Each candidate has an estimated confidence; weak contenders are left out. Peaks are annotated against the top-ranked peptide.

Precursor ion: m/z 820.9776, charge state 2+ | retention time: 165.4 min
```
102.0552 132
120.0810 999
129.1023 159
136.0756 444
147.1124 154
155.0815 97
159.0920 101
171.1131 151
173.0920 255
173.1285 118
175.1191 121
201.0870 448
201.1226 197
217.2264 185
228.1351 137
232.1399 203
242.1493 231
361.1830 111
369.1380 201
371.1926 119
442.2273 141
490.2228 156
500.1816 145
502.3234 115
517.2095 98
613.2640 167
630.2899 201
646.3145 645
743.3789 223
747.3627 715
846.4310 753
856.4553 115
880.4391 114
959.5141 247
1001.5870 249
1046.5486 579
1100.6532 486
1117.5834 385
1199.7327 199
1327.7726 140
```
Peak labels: y1 +K at 147.1124, y4 +LLE at 502.3234, y9 at 1001.5870, y10 +V at 1100.6532, y11 +V at 1199.7327, y13 +GA at 1327.7726, b2 +AE at 201.0870, b4 +LG at 371.1926, b5 +A at 442.2273, y1-H2O at 129.1023, a2 at 173.0920, internal-GAV at 228.1351, internal-LGA at 242.1493, immonium E at 102.0552
Best candidate: AELGAVVDTVLALLEK [almost certain, 99%]
Explained intensity: 28% | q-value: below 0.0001 | From protein: Carnosine synthase 1 (CARNS1, A5YM72) | Position in protein: 183-198 | Measured neutral mass: 1639.941 Da

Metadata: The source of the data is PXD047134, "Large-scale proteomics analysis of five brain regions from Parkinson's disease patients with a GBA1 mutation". Material from Homo sapiens was analysed. The peptides result from digestion with trypsin. Spectra were recorded on Q Exactive HF using HCD fragmentation.